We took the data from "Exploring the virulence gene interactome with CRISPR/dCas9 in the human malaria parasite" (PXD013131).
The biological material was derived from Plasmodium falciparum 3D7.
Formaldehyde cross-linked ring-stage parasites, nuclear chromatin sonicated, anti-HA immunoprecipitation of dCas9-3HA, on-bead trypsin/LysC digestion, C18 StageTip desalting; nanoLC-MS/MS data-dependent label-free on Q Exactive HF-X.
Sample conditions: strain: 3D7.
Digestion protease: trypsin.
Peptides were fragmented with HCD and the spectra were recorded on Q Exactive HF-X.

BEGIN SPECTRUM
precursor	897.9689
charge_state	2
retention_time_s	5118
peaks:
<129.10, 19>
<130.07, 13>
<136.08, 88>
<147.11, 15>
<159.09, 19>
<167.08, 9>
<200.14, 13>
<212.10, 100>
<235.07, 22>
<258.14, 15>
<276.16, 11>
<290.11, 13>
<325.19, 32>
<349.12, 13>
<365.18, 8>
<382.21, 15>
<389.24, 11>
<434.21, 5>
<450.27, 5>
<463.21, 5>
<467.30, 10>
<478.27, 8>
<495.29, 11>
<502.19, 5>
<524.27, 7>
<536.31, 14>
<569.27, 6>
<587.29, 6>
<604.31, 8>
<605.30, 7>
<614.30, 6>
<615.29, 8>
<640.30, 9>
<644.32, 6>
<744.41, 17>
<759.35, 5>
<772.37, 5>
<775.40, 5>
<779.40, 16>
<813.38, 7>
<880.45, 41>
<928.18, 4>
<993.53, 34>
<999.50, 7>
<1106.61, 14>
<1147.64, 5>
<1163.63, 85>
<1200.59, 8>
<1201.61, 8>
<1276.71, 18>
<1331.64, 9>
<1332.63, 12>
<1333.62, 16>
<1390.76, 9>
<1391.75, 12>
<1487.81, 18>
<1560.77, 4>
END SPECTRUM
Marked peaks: 129.10 y1-H2O; 136.08 Y immonium; 147.11 y1; 212.10 internal-PN; 258.14 y2-H2O; 276.16 y2; 290.11 b3-H2O; 325.19 internal-PNI; 382.21 internal-PNIG; 389.24 y3; 495.29 internal-PNIGL; 502.19 b5-NH3; 536.31 y4; 614.30 b6-H2O; 744.41 y13(2+); 779.40 y6; 880.45 y7; 993.53 y8; 999.50 b10-NH3; 1106.61 y9; 1163.63 y10; 1276.71 y11; 1390.76 y12; 1487.81 y13
Peptide: GSYPNIGLITNEFLEK
Chance of being right: 99%
Theoretical neutral mass: 1793.9200 Da | Precursor mass error: +1.8 ppm | Explained intensity: 68% | From protein: DNA mismatch repair protein (PF3D7_0505500, Q8I447) | Position in protein: 898-913 | Organism: Plasmodium falciparum | Precursor neutral mass: 1793.923 Da